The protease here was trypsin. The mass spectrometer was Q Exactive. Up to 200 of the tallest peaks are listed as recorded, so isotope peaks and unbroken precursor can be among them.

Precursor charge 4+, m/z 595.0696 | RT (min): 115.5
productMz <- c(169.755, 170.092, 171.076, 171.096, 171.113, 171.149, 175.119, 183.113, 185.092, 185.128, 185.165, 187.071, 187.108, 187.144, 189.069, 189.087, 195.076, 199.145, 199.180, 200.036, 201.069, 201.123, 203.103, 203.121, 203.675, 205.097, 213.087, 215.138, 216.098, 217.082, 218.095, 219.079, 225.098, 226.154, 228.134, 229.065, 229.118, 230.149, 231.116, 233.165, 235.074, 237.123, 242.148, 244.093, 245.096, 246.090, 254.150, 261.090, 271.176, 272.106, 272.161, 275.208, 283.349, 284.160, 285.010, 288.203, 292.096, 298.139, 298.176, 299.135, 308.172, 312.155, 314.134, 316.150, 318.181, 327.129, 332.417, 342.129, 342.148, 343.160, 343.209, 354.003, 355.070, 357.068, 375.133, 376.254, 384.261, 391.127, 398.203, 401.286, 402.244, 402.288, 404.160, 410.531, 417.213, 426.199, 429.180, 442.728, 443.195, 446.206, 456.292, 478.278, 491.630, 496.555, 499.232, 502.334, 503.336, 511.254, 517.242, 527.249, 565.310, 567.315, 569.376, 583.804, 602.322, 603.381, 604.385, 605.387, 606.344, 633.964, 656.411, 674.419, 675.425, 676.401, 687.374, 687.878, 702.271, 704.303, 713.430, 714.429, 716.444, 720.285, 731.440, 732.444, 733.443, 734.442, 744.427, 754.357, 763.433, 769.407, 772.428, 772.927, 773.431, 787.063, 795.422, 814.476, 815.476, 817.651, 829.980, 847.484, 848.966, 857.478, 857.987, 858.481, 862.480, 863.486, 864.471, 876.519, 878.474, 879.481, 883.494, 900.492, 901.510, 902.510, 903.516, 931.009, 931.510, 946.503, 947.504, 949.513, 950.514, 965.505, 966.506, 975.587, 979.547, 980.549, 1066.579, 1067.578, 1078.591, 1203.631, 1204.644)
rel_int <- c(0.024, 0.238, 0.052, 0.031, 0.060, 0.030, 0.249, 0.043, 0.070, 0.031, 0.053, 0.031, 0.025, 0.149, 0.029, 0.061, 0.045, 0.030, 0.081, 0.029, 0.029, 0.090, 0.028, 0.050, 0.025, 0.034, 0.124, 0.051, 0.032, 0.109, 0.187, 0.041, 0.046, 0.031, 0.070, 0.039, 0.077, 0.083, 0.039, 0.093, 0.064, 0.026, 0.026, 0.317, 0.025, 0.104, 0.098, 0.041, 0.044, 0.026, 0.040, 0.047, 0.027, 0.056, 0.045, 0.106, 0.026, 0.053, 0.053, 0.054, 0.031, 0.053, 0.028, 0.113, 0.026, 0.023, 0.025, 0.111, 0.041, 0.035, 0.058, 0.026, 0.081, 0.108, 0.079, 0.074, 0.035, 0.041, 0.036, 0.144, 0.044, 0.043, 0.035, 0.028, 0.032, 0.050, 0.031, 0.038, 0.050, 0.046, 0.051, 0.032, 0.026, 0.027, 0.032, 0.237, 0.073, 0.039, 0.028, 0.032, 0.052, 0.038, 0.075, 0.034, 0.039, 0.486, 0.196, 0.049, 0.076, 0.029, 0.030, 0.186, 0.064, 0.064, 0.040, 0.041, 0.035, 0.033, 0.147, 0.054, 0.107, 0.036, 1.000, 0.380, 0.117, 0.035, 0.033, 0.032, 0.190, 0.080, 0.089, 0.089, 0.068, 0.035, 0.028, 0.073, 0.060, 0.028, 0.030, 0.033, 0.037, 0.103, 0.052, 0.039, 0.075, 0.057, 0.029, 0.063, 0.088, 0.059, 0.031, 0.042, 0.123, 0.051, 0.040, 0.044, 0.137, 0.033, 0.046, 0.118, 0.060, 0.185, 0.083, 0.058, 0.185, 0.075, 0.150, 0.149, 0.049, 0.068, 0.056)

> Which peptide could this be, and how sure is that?
NMGTLFGLGLGLHSPLYTETKK, firm, 99%

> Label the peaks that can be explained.
218.095: a2
229.065: b2-NH3
246.090: b2
275.208: y2
376.254: y3
404.160: b4
499.232: b5-H2O
517.242: b5
602.322: y10 2+
606.344: y5
687.374: y12 2+
687.878: y12 2+ isotope
704.303: b7-NH3
769.407: y6
772.428: y14 2+
772.927: y14 2+ isotope
773.431: y14 2+ 2nd isotope
848.966: y16-NH3 2+
857.478: y16 2+
857.987: y16 2+ isotope
864.471: y7-H2O
931.009: y17 2+
979.547: y8
980.549: y8 isotope
1066.579: y9
1067.578: y9 isotope
1203.631: y10
1204.644: y10 isotope

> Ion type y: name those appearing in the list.
y2, y3, y5, y6, y8, y9, y10, y12, y14, y16 and y17.

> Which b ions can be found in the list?
b2, b4 and b5.

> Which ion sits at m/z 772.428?
That peak, m/z 772.428, is y14 2+: the last 14 residues (GLGLHSPLYTETKK), charge 2+.

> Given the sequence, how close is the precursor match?
Since the calculated m/z is 595.0701, the error works out to -0.8 ppm.